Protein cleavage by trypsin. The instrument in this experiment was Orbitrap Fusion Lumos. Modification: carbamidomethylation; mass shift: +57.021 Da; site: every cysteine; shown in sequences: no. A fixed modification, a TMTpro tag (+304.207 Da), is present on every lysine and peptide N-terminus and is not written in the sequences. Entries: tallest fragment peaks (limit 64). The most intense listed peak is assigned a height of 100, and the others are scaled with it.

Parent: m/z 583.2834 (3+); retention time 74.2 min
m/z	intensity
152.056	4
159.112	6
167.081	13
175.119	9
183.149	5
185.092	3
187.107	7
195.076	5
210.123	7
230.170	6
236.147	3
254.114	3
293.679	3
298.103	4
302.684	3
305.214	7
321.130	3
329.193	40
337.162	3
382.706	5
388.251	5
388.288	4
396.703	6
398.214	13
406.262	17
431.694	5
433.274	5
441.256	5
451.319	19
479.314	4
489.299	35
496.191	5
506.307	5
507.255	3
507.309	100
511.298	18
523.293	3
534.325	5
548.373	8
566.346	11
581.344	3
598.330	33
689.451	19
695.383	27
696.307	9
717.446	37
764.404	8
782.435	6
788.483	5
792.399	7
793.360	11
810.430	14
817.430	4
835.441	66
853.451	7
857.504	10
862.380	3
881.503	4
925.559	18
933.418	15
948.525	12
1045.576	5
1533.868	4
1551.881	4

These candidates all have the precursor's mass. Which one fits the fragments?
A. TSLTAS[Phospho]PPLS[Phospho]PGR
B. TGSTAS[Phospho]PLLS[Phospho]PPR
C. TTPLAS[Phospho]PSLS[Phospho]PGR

C, namely TTPLAS[Phospho]PSLS[Phospho]PGR. In terms of matched b and y ions, the counts are 4 for A, 2 for B and 9 for C.

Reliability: 99%
Interpreted peaks: 167.081 internal PS-H2O; 175.119 y1; 185.092 internal PS; 305.214 cleaved tag; 329.193 y3; 398.214 y4-H3PO4; 406.262 b1; 431.694 y8-H3PO4++; 479.314 a2; 489.299 b2-H2O; 496.191 y4; 507.309 b2; 511.298 y5-H3PO4; 598.330 y6-H3PO4; 689.451 a4; 695.383 y7-H3PO4; 696.307 y6; 717.446 b4; 788.483 b5; 793.360 y7; 857.504 b6-H3PO4; 862.380 y8-H3PO4; 933.418 y9-H3PO4